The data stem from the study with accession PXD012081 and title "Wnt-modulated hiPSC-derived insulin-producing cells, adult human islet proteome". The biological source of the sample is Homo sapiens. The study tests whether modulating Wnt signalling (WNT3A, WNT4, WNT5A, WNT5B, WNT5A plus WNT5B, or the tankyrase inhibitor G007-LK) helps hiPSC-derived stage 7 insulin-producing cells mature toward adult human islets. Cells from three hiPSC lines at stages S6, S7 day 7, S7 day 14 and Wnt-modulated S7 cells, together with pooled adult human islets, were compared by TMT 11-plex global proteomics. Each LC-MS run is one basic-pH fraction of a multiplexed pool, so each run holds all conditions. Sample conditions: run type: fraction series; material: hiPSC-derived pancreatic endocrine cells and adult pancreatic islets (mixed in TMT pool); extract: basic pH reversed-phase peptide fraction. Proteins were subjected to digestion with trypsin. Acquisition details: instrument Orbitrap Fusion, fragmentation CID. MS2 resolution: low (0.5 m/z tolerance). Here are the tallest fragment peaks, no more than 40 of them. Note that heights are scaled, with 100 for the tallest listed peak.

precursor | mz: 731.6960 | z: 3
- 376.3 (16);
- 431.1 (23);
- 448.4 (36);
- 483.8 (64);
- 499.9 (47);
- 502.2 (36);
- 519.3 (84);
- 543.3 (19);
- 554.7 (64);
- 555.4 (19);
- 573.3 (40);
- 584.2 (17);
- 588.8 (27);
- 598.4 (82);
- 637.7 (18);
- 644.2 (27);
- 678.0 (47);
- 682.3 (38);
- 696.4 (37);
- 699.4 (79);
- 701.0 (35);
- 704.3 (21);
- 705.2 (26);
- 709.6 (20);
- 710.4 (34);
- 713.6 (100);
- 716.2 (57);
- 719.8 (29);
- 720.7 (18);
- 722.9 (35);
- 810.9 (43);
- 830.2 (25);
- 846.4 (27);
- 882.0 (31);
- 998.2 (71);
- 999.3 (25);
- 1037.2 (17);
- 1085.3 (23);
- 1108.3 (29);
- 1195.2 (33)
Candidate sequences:
1. [TMT6plex]-DMGAQYAAASPAWAAAQQR, probability 90%
Molecular formula: C92[13C]4H146N27[15N]O29S
Calculated monoisotopic mass: 2192.0636 Da
Error: +1.2 ppm
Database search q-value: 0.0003
Observed mass: 2192.066 Da
Interpreted peaks: 431.1 y3, 499.9 y9 2+, 502.2 y4, 543.3 y10 2+, 554.7 b9 2+, 573.3 y5, 598.4 b10 2+, 637.7 b11-H2O 2+, 644.2 y6, 682.3 b12 2+, 810.9 b14 2+, 830.2 y7, 846.4 b15 2+, 882.0 b16 2+, 998.2 y9, 999.3 y9 M+1, 1037.2 b8, 1085.3 y10, 1108.3 b9, 1195.2 b10